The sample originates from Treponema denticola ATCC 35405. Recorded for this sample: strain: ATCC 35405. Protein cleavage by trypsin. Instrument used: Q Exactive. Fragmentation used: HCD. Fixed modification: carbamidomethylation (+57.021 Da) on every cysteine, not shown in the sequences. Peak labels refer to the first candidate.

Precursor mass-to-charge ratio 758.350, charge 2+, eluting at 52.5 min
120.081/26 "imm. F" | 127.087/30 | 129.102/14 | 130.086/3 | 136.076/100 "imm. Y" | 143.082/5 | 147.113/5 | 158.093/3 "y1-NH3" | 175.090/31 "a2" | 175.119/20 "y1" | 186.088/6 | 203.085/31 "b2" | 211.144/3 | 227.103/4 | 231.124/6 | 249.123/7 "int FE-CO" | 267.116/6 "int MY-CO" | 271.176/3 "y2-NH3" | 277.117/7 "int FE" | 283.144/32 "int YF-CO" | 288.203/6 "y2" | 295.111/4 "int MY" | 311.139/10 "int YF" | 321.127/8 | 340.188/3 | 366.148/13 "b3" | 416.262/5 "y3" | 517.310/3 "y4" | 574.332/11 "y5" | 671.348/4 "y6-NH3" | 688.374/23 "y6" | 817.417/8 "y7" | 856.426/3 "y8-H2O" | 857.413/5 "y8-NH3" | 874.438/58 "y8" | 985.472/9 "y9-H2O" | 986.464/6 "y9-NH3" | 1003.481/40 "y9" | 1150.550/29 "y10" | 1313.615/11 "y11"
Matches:
1) AMYFEGENGTQIR - near certain
Formula: C65H98N18O22S | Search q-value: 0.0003 | Source protein: Elongation factor G 2 (fusA2, Q73NV3) | Protein positions: 184-196 | Species: Treponema denticola | Neutral mass: 1514.685 Da | Order not fixed by the main ion series: A1-M2